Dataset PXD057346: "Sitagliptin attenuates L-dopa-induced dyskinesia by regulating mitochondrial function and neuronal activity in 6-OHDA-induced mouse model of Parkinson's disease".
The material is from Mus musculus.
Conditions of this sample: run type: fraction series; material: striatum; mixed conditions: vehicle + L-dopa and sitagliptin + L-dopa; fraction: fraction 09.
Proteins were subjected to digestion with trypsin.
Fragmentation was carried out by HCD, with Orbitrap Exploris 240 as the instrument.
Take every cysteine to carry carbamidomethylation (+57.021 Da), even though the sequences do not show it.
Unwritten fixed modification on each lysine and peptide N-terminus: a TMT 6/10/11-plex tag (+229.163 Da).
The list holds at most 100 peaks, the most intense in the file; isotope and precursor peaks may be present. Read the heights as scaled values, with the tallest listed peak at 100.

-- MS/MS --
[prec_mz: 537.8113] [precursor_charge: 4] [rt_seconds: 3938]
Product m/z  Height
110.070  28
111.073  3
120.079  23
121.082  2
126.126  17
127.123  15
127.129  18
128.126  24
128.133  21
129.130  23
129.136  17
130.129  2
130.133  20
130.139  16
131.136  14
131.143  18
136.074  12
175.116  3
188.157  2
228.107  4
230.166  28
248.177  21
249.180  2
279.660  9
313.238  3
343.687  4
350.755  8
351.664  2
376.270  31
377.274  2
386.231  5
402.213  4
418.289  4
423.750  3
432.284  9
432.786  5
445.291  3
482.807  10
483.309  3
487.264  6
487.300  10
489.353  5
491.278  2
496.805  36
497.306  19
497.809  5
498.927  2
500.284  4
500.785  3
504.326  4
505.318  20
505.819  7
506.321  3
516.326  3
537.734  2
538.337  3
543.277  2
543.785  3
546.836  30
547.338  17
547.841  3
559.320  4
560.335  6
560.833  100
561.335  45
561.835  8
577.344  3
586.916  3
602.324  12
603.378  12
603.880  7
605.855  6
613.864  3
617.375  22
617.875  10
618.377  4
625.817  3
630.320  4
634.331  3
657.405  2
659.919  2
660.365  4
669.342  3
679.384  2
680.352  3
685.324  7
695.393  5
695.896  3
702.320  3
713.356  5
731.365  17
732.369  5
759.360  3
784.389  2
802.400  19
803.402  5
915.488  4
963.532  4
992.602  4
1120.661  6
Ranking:
* KLYEQILAEN(-nh3)EK (75%)
Neutral mass: 2147.216 Da
Fragment matches: [(126.126, "reporter"), (127.123, "reporter"), (127.129, "reporter"), (128.126, "reporter"), (128.133, "reporter"), (129.130, "reporter"), (129.136, "reporter"), (130.129, "reporter"), (130.133, "reporter"), (130.139, "reporter"), (131.136, "reporter"), (131.143, "reporter"), (136.074, "Y immonium"), (230.166, "whole tag"), (350.755, "b(2)^2"), (376.270, "y(1)"), (377.274, "y(1) iso1"), (432.284, "b(3)^2"), (432.786, "b(3)^2 iso1"), (487.300, "y(2)-18"), (496.805, "b(4)^2"), (497.306, "b(4)^2 iso1"), (497.809, "b(4)^2 iso2"), (560.833, "b(5)^2"), (561.335, "b(5)^2 iso1"), (561.835, "b(5)^2 iso2"), (602.324, "y(3)"), (617.375, "b(6)^2"), (617.875, "b(6)^2 iso1"), (618.377, "b(6)^2 iso2"), (634.331, "y(9)-18^2"), (713.356, "y(4)-18"), (731.365, "y(4)"), (732.369, "y(4) iso1"), (784.389, "y(5)-18"), (802.400, "y(5)"), (803.402, "y(5) iso1"), (915.488, "y(6)"), (992.602, "b(4)"), (1120.661, "b(5)")]